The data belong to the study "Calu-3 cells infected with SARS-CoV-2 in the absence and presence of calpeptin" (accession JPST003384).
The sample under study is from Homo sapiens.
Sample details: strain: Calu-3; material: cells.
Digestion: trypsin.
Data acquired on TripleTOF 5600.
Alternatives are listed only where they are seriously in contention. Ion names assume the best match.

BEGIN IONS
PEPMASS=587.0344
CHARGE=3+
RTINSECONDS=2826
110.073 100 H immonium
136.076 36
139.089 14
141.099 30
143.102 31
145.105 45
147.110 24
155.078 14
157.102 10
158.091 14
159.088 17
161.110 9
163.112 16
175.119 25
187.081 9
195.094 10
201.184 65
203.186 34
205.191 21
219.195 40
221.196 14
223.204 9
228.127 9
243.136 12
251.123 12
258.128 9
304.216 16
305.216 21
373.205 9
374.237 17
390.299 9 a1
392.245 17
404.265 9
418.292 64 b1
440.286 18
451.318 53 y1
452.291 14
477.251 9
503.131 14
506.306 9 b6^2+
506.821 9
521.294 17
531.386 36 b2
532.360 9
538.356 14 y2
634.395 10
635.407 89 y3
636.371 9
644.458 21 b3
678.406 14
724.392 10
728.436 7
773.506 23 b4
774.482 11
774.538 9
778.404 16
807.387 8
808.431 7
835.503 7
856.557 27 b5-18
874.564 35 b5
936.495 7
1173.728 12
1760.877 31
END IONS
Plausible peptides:
1) [iTRAQ8plex]-LLLETHLPSK[iTRAQ8plex] | 0.99
Mods: an iTRAQ 8-plex tag on the N-terminus and an iTRAQ 8-plex tag on K10
Chemical formula: C67[13C]14H139N19[15N]2O21
Precursor mass error: -2.9 ppm
Share of listed intensity explained: 36%
Backbone bonds with an ion: 9 of 9
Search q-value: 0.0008
Protein match: Nucleolar protein 56 (NOP56, O00567)
Observed mass: 1758.081 Da